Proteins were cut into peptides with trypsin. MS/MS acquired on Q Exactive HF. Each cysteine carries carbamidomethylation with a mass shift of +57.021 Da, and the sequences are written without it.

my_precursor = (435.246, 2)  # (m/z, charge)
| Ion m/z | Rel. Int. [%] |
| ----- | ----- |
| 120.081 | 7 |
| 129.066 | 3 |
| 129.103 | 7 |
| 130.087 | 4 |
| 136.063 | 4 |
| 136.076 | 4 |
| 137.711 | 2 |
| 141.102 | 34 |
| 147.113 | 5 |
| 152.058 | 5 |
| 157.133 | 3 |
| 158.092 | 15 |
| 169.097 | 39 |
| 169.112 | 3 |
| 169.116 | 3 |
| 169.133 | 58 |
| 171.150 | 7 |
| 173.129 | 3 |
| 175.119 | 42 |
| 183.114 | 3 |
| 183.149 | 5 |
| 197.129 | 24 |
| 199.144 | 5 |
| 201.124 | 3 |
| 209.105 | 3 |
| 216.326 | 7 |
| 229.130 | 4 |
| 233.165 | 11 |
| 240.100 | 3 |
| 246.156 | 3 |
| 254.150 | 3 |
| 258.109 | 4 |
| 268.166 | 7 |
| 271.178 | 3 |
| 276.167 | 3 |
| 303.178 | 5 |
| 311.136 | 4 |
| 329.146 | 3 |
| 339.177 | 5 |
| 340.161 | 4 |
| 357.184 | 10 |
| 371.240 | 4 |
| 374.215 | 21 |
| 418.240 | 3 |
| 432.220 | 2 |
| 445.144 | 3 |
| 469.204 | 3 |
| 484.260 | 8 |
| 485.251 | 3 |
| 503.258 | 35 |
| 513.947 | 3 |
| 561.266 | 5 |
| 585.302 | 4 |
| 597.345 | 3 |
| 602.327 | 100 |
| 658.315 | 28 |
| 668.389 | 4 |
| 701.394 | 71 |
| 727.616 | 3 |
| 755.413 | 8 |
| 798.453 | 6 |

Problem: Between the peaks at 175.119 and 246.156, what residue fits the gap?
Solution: The separation is 71.037, consistent with alanine (A) at residue mass 71.037.

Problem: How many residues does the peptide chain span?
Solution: Its length is 8 residues.

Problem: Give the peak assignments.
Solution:
a2: 141.10
y1-NH3: 158.09
b2: 169.10
PV-CO internal: 169.13
VV-CO internal: 171.15
y1: 175.12
PV internal: 197.13
VV internal: 199.14
y2-NH3: 229.13
EQ-H2O internal: 240.10
y2: 246.16
EQ internal: 258.11
b3: 268.17
EQA-H2O internal: 311.14
EQA internal: 329.15
y3: 374.22
y4-H2O: 485.25
y4: 503.26
y5-NH3: 585.30
y5: 602.33
y6: 701.39
y7: 798.45

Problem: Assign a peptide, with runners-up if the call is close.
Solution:
* APVVEQAR [99%]

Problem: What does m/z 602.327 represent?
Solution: Peak at m/z 602.327, assigned y5: the last 5 residues (VEQAR), charge 1+.